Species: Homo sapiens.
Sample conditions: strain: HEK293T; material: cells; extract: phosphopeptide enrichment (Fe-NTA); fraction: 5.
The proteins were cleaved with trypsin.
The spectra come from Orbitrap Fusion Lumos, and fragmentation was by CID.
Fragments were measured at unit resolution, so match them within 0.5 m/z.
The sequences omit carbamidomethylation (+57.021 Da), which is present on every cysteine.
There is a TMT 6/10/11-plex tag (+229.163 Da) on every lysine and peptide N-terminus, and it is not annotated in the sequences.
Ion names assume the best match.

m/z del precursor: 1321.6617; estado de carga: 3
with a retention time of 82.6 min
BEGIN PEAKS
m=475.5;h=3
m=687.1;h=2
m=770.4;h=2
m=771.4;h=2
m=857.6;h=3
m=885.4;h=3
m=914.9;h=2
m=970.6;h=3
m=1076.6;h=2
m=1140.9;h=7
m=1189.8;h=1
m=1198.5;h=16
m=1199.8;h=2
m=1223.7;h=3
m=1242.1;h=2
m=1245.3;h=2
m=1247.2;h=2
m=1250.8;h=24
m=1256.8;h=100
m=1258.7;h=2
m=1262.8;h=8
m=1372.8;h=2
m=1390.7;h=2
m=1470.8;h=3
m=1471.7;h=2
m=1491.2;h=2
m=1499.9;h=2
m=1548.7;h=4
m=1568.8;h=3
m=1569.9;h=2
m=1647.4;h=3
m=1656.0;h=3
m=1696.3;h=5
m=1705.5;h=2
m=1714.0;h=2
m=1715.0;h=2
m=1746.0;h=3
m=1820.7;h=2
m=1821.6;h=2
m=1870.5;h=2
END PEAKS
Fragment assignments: 475.5: y2; 1568.8: y9; 770.4: b5; 885.4: b6; 1714.0: b11; 1140.9: b16^2; 1198.5: b17^2; 1470.8: y9-H3PO4; 1491.2: y20-H3PO4^2; 1548.7: y21-H3PO4^2; 1471.7: y9-H3PO4 iso1; 1569.9: y9 iso1; 1715.0: b11 iso1
Rank 1: NIVVDDITEQKPEPQDDGKS(ph)TES(ph)DVK
Confidence in the match: tentative
Next best: NIVVDDITEQKPEPQDDGKS(ph)T(ph)ESDVK [speculative]; NIVVDDITEQKPEPQDDGKST(ph)ES(ph)DVK [speculative]
From protein: Ribosomal biogenesis protein LAS1L (LAS1L, Q9Y4W2)
Protein positions: 216-241